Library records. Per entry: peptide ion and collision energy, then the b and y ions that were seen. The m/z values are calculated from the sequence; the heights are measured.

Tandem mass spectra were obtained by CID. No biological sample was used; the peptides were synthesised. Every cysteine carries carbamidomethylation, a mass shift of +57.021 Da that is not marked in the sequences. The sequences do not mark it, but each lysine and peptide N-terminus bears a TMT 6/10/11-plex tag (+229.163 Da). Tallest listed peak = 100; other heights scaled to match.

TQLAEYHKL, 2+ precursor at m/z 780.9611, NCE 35
	331.218: 9 (b1)
	459.276: 20 (b2)
	459.766: 2 (y5^2)
	489.360: 28 (y2)
	495.285: 3 (y6^2)
	536.785: 1 (b7^2)
	551.827: 1 (y7^2)
	572.361: 19 (b3)
	615.856: 3 (y8^2)
	626.419: 28 (y3)
	643.398: 25 (b4)
	715.414: 100 (b8^2)
	789.482: 28 (y4)
	918.525: 19 (y5)
	935.504: 24 (b6)
	989.562: 33 (y6)
	1072.562: 19 (b7)
	1102.646: 17 (y7)
	1230.704: 11 (y8)

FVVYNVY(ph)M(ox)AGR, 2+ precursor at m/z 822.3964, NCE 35
	232.140: 1 (y2)
	303.178: 5 (y3)
	377.239: 67 (b1)
	450.213: 2 (y4)
	453.681: 1 (y7^2)
	476.307: 83 (b2)
	575.375: 100 (b3)
	634.281: 2 (y10^2)
	693.243: 15 (y5)
	738.439: 46 (b4)
	792.311: 35 (y6)
	852.482: 30 (b5)
	906.354: 27 (y7)
	951.550: 33 (b6)
	1069.417: 66 (y8)
	1168.486: 54 (y9)
	1194.580: 16 (b7)
	1267.554: 33 (y10)
	1341.615: 5 (b8)
	1412.652: 7 (b9)
	1469.674: 10 (b10)

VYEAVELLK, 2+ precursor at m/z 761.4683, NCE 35
	329.239: 40 (b1)
	376.276: 59 (y1)
	489.360: 48 (y2)
	492.302: 28 (b2)
	602.444: 62 (y3)
	621.345: 77 (b3)
	692.382: 65 (b4)
	731.486: 67 (y4)
	791.450: 53 (b5)
	830.555: 46 (y5)
	901.592: 70 (y6)
	920.493: 81 (b6)
	1030.635: 36 (y7)
	1033.577: 72 (b7)
	1146.661: 41 (b8)
	1193.698: 100 (y8)

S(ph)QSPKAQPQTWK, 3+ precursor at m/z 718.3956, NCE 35
	376.276: 22 (y1)
	397.169: 12 (b1)
	444.761: 18 (y5^2)
	508.790: 1 (y6^2)
	525.227: 3 (b2)
	533.789: 20 (b5^2)
	544.309: 9 (y7^2)
	562.355: 20 (y2)
	569.307: 17 (b6^2)
	612.259: 8 (b3)
	633.336: 100 (b7^2)
	663.403: 30 (y3)
	681.863: 11 (b8^2)
	709.312: 71 (b4)
	722.937: 2 (y8^2)
	745.892: 10 (b9^2)
	771.464: 89 (y9^2)
	791.461: 5 (y4)
	796.416: 6 (b10^2)
	814.980: 30 (y10^2)
	879.009: 37 (y11^2)
	888.514: 91 (y5)
	889.456: 42 (b11^2)
	1016.573: 7 (y6)
	1087.610: 8 (y7)
	1137.607: 2 (b6)
	1265.666: 4 (b7)